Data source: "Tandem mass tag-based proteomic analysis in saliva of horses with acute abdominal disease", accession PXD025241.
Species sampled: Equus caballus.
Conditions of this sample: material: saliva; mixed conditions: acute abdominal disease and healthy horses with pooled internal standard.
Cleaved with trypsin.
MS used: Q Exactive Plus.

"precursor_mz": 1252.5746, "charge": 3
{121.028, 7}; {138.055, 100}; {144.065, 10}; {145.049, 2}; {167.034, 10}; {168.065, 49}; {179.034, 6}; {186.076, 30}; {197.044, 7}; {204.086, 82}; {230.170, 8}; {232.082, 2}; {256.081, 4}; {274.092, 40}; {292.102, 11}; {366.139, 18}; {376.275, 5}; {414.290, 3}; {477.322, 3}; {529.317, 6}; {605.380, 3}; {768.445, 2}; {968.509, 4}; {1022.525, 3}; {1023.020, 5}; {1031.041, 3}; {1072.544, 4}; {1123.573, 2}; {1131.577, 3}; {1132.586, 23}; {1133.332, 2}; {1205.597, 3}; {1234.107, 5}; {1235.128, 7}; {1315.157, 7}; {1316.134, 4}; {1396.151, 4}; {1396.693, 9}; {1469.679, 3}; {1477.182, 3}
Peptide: (tmt)-ALDNSSLYAEYQTK(tmt) carrying about 1695 Da of N-glycan of unsettled composition, fairly confident, 90%
Fragment assignments: 138.055 (HexNAc fragment), 144.065 (HexNAc fragment), 168.065 (HexNAc-2H2O), 186.076 (HexNAc-H2O), 204.086 (HexNAc), 230.170 (cleaved tag), 274.092 (NeuAc-H2O), 292.102 (NeuAc), 366.139 (HexHexNAc), 376.275 (y1), 414.290 (b2), 477.322 (y2), 529.317 (b3), 605.380 (y3), 768.445 (y4), 1031.041 (Y0++), 1131.577 (y7), 1132.586 (Y1++), 1315.157 (Y3++)